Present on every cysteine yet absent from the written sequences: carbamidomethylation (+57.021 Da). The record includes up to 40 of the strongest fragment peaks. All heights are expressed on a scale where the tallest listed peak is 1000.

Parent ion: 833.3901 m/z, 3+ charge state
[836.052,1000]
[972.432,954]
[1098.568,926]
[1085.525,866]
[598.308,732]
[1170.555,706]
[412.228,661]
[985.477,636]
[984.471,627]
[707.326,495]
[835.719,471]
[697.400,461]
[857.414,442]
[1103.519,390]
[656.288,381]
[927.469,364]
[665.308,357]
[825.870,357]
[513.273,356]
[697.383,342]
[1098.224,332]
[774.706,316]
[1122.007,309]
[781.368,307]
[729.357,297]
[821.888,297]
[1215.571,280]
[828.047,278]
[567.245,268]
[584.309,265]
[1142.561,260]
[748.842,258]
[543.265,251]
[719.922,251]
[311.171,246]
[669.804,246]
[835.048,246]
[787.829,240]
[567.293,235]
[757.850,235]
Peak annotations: y_3 = 412.228 | y_4 = 598.308 | y_5 = 729.357 | y_6 = 857.414 | y_7 = 972.432 | y_8 = 1085.525 | y_8^2 = 543.265 | y_11^2 = 757.850 | b_4 = 513.273 | b_5 = 584.309 | b_6 = 697.400 | b_8 = 927.469 | b_9 = 984.471 | b_10 = 1170.555 | b_12^2 = 707.326 | y_10-NH3^2 = 656.288 | y_11-H2O^2 = 748.842 | b_5-NH3 = 567.293 | a_10 = 1142.561 | b_9 iso1 = 985.477
Candidate sequences:
#1 ERLNALDDGWNELDQMWHQK: 99%
PTMs: none
Elemental formula: C108H160N32O35S
Precursor mass error: +1.6 ppm
Bond coverage: 12 of 19
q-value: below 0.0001

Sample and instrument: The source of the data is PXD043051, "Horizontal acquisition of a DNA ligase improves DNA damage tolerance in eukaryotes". Source organism: Adineta vaga. Sample conditions: material: whole animal soluble protein extract. The peptides come from proteins digested with trypsin. Acquisition was done on timsTOF Pro.